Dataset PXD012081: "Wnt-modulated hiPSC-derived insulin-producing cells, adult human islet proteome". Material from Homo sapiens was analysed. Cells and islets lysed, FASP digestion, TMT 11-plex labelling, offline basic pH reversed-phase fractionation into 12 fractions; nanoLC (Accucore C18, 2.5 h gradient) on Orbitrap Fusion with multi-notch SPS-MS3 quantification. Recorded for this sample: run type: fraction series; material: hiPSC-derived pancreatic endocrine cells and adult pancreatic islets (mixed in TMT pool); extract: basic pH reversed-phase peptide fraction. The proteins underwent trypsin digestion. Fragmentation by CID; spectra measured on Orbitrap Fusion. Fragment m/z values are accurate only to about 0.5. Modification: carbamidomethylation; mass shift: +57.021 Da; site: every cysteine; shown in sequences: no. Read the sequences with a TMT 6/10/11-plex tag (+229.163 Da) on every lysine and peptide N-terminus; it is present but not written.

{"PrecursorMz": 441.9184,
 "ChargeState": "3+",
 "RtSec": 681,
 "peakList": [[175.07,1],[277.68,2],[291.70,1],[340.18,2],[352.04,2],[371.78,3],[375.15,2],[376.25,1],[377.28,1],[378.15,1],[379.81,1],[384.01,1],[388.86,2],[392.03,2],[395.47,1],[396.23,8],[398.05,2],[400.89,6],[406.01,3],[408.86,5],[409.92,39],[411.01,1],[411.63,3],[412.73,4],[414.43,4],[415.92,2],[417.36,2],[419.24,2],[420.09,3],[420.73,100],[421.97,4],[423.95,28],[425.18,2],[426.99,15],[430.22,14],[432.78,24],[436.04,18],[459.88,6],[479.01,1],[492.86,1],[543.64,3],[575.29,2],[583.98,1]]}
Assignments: 371.78 y6++, 420.73 y7++, 436.04 precursor-H2O+++, 575.29 b8++
Best hit: RPVPPPM(ox)ER
Conf.: more likely than not, 75%
Neutral mass: 1322.733 Da